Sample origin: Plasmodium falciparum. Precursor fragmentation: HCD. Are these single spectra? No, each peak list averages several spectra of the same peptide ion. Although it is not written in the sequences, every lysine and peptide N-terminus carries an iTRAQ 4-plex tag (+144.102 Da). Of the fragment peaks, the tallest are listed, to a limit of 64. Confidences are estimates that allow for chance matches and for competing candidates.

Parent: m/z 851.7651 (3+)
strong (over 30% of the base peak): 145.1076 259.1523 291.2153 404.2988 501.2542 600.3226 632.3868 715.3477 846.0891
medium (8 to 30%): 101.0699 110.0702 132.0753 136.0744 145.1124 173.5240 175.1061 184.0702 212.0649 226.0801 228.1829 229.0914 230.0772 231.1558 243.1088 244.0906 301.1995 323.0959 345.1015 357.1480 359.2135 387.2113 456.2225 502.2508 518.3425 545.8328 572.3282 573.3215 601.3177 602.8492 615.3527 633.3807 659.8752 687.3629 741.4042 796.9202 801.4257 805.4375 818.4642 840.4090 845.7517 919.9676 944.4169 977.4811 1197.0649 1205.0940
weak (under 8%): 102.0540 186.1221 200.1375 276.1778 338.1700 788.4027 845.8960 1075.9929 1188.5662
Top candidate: NQNVDNDQYNNKWNNLK [firm]
Calculated monoisotopic mass: 2552.2733 Da | Order taken from the database: N6-D7
Fragment annotation:
291.2153,y1
404.2988,y2
518.3425,y3
632.3868,y4
818.4642,y5
545.8328,y6++
602.8492,y7++
659.8752,y8++
741.4042,y9++
805.4375,y10++
919.9676,y12++
977.4811,y13++
259.1523,b1
387.2113,b2
501.2542,b3
600.3226,b4
715.3477,b5
944.4169,b7
615.3527,y4-NH3
796.9202,y10-NH3++
231.1558,a1
359.2135,a2
572.3282,a4
687.3629,a5
845.7517,prec-H2O+++
846.0891,prec-NH3+++
229.0914,int(NN)
230.0772,int(DN)
243.1088,int(QN)
244.0906,int(DQ)
345.1015,int(DND)
573.3215,int(NKW)
101.0699,Imm-Q
136.0744,Imm-Y
145.1076,cleaved tag
502.2508,b3 iso1
601.3177,b4 iso1
633.3807,y4 iso1